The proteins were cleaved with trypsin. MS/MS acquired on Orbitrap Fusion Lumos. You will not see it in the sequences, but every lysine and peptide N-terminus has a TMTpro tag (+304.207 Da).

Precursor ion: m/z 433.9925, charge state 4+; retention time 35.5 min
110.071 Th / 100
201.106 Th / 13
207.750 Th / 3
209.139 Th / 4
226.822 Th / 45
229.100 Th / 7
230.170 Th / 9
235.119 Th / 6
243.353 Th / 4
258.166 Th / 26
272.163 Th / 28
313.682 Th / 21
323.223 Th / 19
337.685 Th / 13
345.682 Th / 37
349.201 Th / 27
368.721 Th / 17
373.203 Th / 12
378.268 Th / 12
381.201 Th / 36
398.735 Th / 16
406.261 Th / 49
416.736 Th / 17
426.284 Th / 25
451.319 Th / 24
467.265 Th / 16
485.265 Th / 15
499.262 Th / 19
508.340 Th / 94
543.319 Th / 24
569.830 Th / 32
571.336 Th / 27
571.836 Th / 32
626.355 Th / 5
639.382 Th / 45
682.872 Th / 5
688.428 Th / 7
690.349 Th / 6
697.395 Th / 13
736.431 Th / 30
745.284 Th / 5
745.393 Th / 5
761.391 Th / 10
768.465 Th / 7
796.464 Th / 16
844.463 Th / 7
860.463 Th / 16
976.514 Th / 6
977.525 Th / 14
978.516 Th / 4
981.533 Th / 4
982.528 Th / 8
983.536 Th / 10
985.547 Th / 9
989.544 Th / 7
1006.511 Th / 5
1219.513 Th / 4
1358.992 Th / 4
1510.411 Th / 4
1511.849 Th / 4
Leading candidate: THM[Oxidation]AVHPMGK
Chance of being right: 70%
Other possibilities: THMSVHPMGK [25%]
Neutral mass: 1731.941 Da
Assigned peaks, assuming the first:
110.071  imm(H)
201.106  int PM-28
229.100  int PM
235.119  int HP
272.163  b2^2
345.682  b3^2
368.721  y4^2
378.268  a1
381.201  b4^2
406.261  b1
451.319  y1
499.262  b6^2
508.340  y2
543.319  b2
626.355  b3-64
639.382  y3
690.349  b3
697.395  b4-64
736.431  y4
761.391  b4
796.464  b5-64
860.463  b5